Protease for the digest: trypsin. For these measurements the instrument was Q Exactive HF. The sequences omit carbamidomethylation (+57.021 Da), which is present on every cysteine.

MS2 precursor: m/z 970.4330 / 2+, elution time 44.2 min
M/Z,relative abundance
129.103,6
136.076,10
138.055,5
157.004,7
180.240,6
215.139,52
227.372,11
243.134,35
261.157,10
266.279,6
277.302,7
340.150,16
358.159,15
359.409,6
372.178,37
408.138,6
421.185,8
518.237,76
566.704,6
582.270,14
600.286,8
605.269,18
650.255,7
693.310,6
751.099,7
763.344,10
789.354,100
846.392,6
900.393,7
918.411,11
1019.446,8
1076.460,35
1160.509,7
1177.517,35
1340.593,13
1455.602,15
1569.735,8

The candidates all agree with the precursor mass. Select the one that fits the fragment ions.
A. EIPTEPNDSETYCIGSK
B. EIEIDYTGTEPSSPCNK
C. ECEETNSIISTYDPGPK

B

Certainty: almost certain
Fragment matches: 789.354: y7; 518.237: y4; 215.139: a2; 372.178: b3; 243.134: b2; 1076.460: y10; 1177.517: y11; 605.269: y5; 340.150: internal-EID-H2O; 1455.602: y13; 358.159: internal-EID; 582.270: b5-H2O; 1340.593: y12; 918.411: y8; 136.076: Imm-Y; 763.344: b6; 261.157: y2; 1019.446: y9; 421.185: y3; 600.286: b5; 900.393: y8-H2O; 129.103: y1-H2O; 846.392: b7-H2O